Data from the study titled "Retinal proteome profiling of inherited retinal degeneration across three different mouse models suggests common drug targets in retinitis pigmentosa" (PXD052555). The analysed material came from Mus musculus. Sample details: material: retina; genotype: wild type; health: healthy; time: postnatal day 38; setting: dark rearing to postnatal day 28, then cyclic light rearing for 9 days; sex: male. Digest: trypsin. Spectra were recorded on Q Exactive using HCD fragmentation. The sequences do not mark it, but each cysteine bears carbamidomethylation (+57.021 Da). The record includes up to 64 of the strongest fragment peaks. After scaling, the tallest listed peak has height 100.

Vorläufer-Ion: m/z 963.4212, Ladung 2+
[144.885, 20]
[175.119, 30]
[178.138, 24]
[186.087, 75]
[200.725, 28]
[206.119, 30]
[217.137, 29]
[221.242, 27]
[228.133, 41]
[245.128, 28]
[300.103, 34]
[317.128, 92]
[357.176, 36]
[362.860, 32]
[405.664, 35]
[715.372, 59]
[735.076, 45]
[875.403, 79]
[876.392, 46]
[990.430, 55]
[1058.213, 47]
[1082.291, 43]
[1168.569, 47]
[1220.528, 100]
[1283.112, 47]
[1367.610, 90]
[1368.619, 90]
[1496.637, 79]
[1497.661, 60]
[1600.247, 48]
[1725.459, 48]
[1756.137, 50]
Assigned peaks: 175.12 y(1); 715.37 y(6); 875.40 y(7); 990.43 y(8); 1220.53 y(10); 1496.64 y(12); 186.09 b(2); 317.13 b(3); 300.10 b(3)-NH3; 357.18 internal-LQD
First choice: GQMIEFTEDCPSLQDR
Confidence in the match: very strong, 99%
Modifications: only the fixed ones
Calculated monoisotopic mass: 1924.8295 Da
Precursor mass error: -0.9 ppm
Bonds covered: 8 of 15
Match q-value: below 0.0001
Protein match: Gamma-crystallin D (Crygd, P04342)
Taxon: Mus musculus
Precursor neutral mass: 1924.828 Da
Stretches of unproven order: G1-Q2, E5-F6, T7-E8, P11-D15